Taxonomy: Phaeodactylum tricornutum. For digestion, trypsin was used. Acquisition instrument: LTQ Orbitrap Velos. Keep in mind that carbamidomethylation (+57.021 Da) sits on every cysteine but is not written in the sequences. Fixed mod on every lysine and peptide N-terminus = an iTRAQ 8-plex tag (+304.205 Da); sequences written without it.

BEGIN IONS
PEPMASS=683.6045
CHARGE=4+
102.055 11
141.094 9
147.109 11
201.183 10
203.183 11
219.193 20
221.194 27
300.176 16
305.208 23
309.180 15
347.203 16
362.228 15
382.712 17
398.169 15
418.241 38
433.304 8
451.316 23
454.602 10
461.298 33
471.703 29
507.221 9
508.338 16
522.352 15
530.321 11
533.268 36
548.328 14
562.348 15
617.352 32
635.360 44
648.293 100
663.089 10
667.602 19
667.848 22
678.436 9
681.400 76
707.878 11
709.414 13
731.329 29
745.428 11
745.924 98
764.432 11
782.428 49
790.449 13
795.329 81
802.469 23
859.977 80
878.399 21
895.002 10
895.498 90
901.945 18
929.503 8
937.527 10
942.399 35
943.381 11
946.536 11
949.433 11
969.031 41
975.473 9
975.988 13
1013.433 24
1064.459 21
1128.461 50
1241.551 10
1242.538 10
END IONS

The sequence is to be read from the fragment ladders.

Precursor (4+) at m/z 683.6045: neutral mass 2730.389 Da.

From a start of water plus a proton (19.018), the y ions read from the C-terminal end:
y(n) 347.203: +328.185 = an unresolved gap
y(n) 418.241: +71.038 = A
y(n) 533.268: +115.027 = D
y(n) 648.293: +115.025 = D
y(n) 795.329: +147.036 = M(+15.99)
y(n) 942.399: +147.070 = F
y(n) 1013.433: +71.034 = A
y(n) 1128.461: +115.028 = D
y(n) 1241.551: +113.090 = L/I
From the last y ion to the whole peptide (MH+): 1489.85 = an unresolved gap

b ladder (N-terminus first), start = proton (1.007):
b1 362.228: +361.221 = G with the terminal +304.21
b2 461.298: +99.070 = V
b3 548.328: +87.030 = S
b4 635.360: +87.032 = S
b5 782.428: +147.068 = F
b6 929.503: +147.075 = F

Joining the ladders at b 929.503 and y 1241.551: 561.35 = a gap, perhaps E + K(+304.21)

Putting the steps together: GVSSFF<gap 561.35>LDAFM(ox)DDA<gap 328.185>. This is not a full sequence. Read L as L or I.

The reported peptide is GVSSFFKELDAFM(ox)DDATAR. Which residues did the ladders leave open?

561.35 Da is K(itraq8)E, whose residues add up to 561.343.
328.185 Da is TAR, whose residues add up to 328.186.
Calculated mass 2730.378 Da; observed 2730.389 Da.

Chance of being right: 99%
Identified fragments:
m/z 648.29: y6
m/z 745.92: b8^2
m/z 895.50: b11^2
m/z 795.33: y7
m/z 859.98: b10^2
m/z 681.40: b7^2
m/z 1128.46: y10
m/z 782.43: b5
m/z 635.36: b4
m/z 969.03: b12^2
m/z 418.24: y4
m/z 533.27: y5
m/z 942.40: y8
m/z 461.30: b2
m/z 617.35: b4-H2O
m/z 731.33: y7-CH4SO
m/z 471.70: y8^2
m/z 1013.43: y9
m/z 802.47: b9^2
m/z 667.85: p-CH4SO^4 isotope
m/z 878.40: y8-CH4SO
m/z 1064.46: y10-CH4SO
m/z 667.60: p-CH4SO^4
m/z 901.95: y13^2
m/z 347.20: y3
m/z 362.23: b1
m/z 398.17: y7^2
m/z 562.35: KE internal
m/z 548.33: b3
m/z 709.41: FKE internal
m/z 949.43: y9-CH4SO
m/z 764.43: b5-H2O
m/z 530.32: b3-H2O
m/z 102.06: imm. E
m/z 1241.55: y11
m/z 975.47: y14^2
m/z 507.22: y9^2
m/z 929.50: b6
m/z 433.30: a2